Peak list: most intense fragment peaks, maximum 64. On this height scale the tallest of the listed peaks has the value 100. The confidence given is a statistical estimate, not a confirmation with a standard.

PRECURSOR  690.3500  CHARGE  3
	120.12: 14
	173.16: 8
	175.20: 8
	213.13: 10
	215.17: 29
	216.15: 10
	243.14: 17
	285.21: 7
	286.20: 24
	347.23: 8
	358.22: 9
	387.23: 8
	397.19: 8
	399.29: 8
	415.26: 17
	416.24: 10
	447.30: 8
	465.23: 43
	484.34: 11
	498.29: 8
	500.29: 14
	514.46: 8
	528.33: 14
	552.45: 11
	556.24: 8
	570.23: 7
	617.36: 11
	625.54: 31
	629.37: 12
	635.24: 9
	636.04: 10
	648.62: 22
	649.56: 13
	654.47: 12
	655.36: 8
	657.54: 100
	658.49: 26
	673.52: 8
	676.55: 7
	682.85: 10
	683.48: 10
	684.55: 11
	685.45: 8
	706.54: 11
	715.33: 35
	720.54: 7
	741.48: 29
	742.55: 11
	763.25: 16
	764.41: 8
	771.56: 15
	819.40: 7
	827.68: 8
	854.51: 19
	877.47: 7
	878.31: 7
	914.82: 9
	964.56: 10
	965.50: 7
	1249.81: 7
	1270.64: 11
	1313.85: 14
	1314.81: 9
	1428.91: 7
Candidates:
#1 IEDGLIDPNTM[+15.9949]ISGIHATR, probability 99%
Formula: C87H145N25O31S; Calculated monoisotopic mass: 2068.0259 Da; Precursor error: +1.1 ppm; Explained intensity: 46%; Cleavages seen: 12 of 18; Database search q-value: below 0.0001; Protein's organism: Toxoplasma gondii; Order not fixed by the main ion series: I1-E2, P8-M11, G14-I15, A17-T18
Fragment matches:
ion	m/z
y1	175.20
y3	347.23
y4	484.34
y6	654.47
y7	741.48
y8	854.51
y12	1313.85
y12++	657.54
y13	1428.91
y13++	715.33
y14++	771.56
b2	243.14
b3	358.22
b4	415.26
b5	528.33
y12-H2O++	648.62
b4-H2O	397.19
a2	215.17
a4	387.23
parent-H2O+++	684.55
y7 isotope	742.55
y12 isotope	1314.81

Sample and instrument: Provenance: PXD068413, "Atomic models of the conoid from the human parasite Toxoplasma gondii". Sample organism: Toxoplasma gondii. enzyme=trypsin. Instrument used: Orbitrap Eclipse. The fragment scans are low resolution (about ±0.5 m/z).